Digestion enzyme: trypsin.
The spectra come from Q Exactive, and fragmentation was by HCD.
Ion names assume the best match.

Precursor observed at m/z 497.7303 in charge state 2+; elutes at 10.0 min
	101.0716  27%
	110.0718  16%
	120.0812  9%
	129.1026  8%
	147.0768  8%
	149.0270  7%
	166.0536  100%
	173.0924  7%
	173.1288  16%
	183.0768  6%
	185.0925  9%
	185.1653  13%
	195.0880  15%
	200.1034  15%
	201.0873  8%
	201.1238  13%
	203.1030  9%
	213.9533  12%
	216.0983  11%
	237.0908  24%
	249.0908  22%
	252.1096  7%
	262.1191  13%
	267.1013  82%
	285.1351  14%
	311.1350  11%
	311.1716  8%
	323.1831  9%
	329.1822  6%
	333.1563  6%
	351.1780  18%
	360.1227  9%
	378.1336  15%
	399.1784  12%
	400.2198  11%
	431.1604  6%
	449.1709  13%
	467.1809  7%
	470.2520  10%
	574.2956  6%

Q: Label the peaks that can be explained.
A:
166.0536,y1 +M(ox)
267.1013,y2 +T
467.1809,y4 +AE
201.1238,b2 +LS
329.1822,b3 +Q
400.2198,b4 +A
203.1030,y2-CH4SO
249.0908,y2-H2O
378.1336,y3-H2O
449.1709,y4-H2O
311.1716,b3-H2O
173.1288,a2
173.0924,AE-CO internal
183.0768,AE-H2O internal
200.1034,QA internal
201.0873,AE internal
216.0983,SQ internal
101.0716,imm(Q)

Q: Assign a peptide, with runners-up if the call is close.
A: {"LSQAQAETM(ox)": 0.99}